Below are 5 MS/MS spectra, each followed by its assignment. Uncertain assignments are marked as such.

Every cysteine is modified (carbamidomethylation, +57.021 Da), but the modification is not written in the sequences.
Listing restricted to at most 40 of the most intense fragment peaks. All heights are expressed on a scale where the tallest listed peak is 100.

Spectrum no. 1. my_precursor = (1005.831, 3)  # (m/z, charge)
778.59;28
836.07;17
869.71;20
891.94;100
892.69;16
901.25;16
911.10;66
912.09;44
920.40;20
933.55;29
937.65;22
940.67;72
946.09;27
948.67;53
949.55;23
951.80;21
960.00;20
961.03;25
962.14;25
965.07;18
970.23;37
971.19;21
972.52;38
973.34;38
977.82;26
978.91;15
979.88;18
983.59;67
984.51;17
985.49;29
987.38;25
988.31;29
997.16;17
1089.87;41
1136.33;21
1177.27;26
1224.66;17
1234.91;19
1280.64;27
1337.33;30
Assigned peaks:
mz,ion
891.94,y27+++
940.67,y19++
911.10,y28+++
1089.87,y22++
1337.33,y27++
778.59,y15++
1280.64,y26++
1136.33,b12
836.07,b18++
Interpretation: GLDGP[+15.9949]P[+15.9949]GPDGLQGPP[+15.9949]GPP[+15.9949]GTSSVAHGFLITR
P(correct): 25%
Not ruled out: GLDGPP[+15.9949]GP[+15.9949]DGLQGPP[+15.9949]GPP[+15.9949]GTSSVAHGFLITR 10%; anything else 65%

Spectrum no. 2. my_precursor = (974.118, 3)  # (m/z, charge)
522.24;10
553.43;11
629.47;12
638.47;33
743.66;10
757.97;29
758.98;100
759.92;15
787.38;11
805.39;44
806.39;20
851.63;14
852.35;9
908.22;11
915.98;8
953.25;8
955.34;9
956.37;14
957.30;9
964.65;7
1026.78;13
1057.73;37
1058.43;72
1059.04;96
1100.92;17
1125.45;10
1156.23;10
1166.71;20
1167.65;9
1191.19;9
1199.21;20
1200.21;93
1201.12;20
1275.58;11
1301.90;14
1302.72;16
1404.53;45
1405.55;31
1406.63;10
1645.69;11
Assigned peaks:
mz,ion
758.98,y16++
1200.21,y25++
1058.43,y22++
1404.53,b14
805.39,b8
638.47,y13++ or b13++
1405.55,b14 iso1
806.39,b8 iso1
1301.90,y27++
851.63,y18++
908.22,b19++
553.43,y11++
1645.69,y17 or b17
1275.58,y13 or b13
787.38,b8-H2O
522.24,b5
1191.19,y25-H2O++
915.98,y19++
Interpretation: GFIGFP[+15.9949]GLP[+15.9949]GDQGEPGSP[+15.9949]GP[+15.9949]P[+15.9949]GFSGIDGAR
P(correct): 35%
Not ruled out: anything else 65%

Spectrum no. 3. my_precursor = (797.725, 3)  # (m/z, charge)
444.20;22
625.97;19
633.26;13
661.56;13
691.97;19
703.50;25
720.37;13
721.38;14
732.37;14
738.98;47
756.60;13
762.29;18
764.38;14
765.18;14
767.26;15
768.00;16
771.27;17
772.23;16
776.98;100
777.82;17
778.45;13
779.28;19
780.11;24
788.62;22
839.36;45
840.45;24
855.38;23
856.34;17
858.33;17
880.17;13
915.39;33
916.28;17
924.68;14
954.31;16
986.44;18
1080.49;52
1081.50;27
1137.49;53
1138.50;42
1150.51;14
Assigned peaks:
mz,ion
776.98,y16++
738.98,b16++
839.36,b9
915.39,y9
703.50,b15++
840.45,b9 iso1
691.97,y14++
986.44,y10
858.33,y8
916.28,y9 iso1
767.26,b17++
880.17,b19++
633.26,y6
720.37,y15++
Interpretation: KGEAGP[+15.9949]P[+15.9949]GLP[+15.9949]GP[+15.9949]P[+15.9949]GIAGPQGSQGER
P(correct): 35%
Not ruled out: anything else 65%

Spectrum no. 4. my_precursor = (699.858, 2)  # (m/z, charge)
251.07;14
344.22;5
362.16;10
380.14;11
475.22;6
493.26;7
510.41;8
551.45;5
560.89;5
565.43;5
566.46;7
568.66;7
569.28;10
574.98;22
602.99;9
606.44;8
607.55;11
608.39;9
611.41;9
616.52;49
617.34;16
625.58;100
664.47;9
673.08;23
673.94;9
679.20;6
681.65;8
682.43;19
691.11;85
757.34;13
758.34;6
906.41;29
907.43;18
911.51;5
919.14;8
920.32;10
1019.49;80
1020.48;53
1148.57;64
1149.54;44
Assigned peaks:
mz,ion
625.58,b11++
691.11,parent-H2O++
1019.49,b9
1148.57,b10
1020.48,b9 iso1
1149.54,b10 iso1
906.41,b8
574.98,b10++
907.43,b8 iso1
251.07,y2
380.14,y3
362.16,y3-H2O
510.41,b9++
606.44,y5
493.26,y4
679.20,b6
475.22,y4-H2O
565.43,b5
Interpretation: SVHLQNNLIETM
P(correct): 99%

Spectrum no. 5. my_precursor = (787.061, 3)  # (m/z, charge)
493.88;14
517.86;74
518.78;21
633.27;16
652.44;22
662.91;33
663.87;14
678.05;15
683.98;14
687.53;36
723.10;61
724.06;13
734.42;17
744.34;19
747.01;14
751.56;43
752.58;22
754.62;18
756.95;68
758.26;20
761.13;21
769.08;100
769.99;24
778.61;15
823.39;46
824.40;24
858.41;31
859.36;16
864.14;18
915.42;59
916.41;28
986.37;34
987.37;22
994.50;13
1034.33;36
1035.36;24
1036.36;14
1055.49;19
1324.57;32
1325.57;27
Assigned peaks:
mz,ion
769.08,y16++
723.10,b16++
915.42,y9
823.39,b9
751.56,b17++
687.53,b15++
986.37,y10
858.41,y8
916.41,y9 iso1
824.40,b9 iso1
744.34,y7-NH3
864.14,b19++
859.36,y8 iso1
633.27,y6
493.88,y10++
683.98,y14++
Interpretation: KGEAGPP[+15.9949]GLP[+15.9949]GPP[+15.9949]GIAGPQGSQGER
P(correct): 35%
Not ruled out: anything else 65%

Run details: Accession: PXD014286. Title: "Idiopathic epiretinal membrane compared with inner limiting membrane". Sample: Homo sapiens. Membranes lysed in SDC/DTT/TEAB, filter-aided digestion with trypsin, SDC removed by ethyl acetate extraction; label-free nLC-MS/MS on Orbitrap Fusion with 50 cm C18 column, 60 min gradient, ion-trap CID MS2. The digesting enzyme was trypsin. Peptides were fragmented with CID and the spectra were recorded on Orbitrap Fusion. Fragment masses are of low resolution, good to about 0.5 m/z.